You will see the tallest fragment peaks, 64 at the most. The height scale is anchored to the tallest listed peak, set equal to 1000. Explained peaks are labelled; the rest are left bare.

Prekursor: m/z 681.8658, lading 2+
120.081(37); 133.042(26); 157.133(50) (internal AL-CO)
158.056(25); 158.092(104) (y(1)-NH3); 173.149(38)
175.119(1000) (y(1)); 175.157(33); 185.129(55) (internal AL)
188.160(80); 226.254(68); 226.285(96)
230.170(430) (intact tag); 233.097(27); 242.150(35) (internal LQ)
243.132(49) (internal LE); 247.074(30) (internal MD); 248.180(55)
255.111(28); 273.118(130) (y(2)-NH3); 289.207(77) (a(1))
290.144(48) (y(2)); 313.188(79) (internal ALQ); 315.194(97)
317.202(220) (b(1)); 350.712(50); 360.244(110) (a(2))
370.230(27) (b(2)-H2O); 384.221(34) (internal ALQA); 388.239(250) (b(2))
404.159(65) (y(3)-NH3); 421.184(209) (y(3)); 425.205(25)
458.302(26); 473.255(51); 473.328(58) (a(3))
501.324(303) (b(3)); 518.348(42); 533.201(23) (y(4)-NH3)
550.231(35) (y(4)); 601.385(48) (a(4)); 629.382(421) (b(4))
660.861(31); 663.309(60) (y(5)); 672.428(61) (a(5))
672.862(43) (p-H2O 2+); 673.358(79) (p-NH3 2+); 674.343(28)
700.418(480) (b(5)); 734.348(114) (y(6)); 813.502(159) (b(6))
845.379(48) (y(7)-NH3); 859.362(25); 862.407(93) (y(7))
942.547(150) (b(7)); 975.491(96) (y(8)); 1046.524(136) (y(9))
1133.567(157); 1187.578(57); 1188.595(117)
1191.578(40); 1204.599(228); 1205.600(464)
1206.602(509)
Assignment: [+229.1629]-SALQALEMDR
Posterior probability: 99%
Competing matches: -
Chemical formula: C54[13C]4H100N15[15N]O19S
Intensity explained: 69%
Backbone bonds with an ion: 9 of 9
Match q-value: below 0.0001
Protein match: Spliceosome associated factor 3, U4/U6 recycling protein (SART3, Q15020)
Residues: 758-767
Order not shown by the fragments: none

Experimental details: Sample: Homo sapiens. Experimental condition: strain: SaOS-2; material: osteosarcoma cells; tmt mix: MST4 overexpression and empty vector control, three replicates each. The protein sample was treated with trypsin for digestion. Acquired on Orbitrap Fusion with HCD.